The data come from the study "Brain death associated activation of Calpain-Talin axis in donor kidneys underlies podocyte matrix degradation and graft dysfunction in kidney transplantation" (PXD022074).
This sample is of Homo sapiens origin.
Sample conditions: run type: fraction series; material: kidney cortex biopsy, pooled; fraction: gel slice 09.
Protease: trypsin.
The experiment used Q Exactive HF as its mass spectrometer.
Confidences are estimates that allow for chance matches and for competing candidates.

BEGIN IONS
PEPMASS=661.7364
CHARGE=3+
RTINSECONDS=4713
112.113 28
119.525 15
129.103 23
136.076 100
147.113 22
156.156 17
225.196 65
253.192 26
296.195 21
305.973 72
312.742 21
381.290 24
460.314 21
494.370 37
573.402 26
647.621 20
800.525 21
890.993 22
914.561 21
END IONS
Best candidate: [+26.0157]-LLKIPVDTYNNILTVLK [85%]
Precursor mass error: +2.9 ppm
Matched intensity: 69%
Backbone bonds with an ion: 8 of 16
Protein match: Vacuolar protein sorting-associated protein 35 (VPS35, Q96QK1)
Neutral mass: 1982.187 Da
Order not fixed by the main ion series: L1-L2, P5-Y9, N11-I12, T14-L16
Fragment assignments: 136.076 imm Y, 225.196 a2, 494.370 b4, 112.113 a1, 253.192 b2, 573.402 y5, 381.290 b3, 129.103 y1-18, 147.113 y1, 914.561 y8, 800.525 y7, 460.314 y4